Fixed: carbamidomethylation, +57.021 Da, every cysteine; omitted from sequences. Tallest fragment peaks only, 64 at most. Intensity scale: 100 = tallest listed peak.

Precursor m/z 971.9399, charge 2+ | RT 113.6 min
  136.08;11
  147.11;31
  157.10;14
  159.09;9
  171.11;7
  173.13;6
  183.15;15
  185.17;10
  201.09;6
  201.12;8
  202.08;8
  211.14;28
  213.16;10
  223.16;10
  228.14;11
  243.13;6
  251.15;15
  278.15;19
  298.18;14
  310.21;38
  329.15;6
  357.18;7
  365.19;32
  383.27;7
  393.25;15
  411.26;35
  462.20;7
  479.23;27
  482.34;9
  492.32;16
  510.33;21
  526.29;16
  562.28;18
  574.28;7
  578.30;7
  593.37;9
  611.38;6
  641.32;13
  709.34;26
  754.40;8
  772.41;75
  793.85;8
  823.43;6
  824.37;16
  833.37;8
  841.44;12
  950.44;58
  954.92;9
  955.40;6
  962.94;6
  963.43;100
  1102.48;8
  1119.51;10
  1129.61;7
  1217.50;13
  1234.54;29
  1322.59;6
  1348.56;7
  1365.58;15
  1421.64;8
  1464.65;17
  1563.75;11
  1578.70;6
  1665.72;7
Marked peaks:
mz,ion
147.11,y1
278.15,y2
365.19,y3
479.23,y4
578.30,y5
709.34,y6
824.37,y7
793.85,y13^2+
157.10,b1
228.14,b2
357.18,b3
1119.51,b9
1234.54,b10
1365.58,b11
1464.65,b12
1665.72,b14
833.37,b14^2+
462.20,y4-NH3
1102.48,b9-NH3
1348.56,b11-NH3
962.94,precursor-H2O^2+
963.43,precursor-NH3^2+
201.09,int. AE
202.08,int. NS
329.15,int. AEQ
136.08,imm(Y)
Match: (+43.01)-LAEQAERYDDMVNSMK
How sure: fairly confident, 85%
Runners-up: none of these - doubtful, 15%
Modifications: carbamylation on the N-terminus; Monoisotopic mass: 1941.8561 Da; Mass error: +4.7 ppm; Intensity explained: 44%; Taxon: Nematostella vectensis; Precursor neutral mass: 1941.865 Da

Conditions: Origin (species): Nematostella vectensis. Sample details: material: whole polyps (3 females pooled); strain: North Carolina population; treatment: control (20 °C, normal conditions). Proteins were subjected to digestion with trypsin. Precursors were fragmented using HCD; instrument: Q Exactive.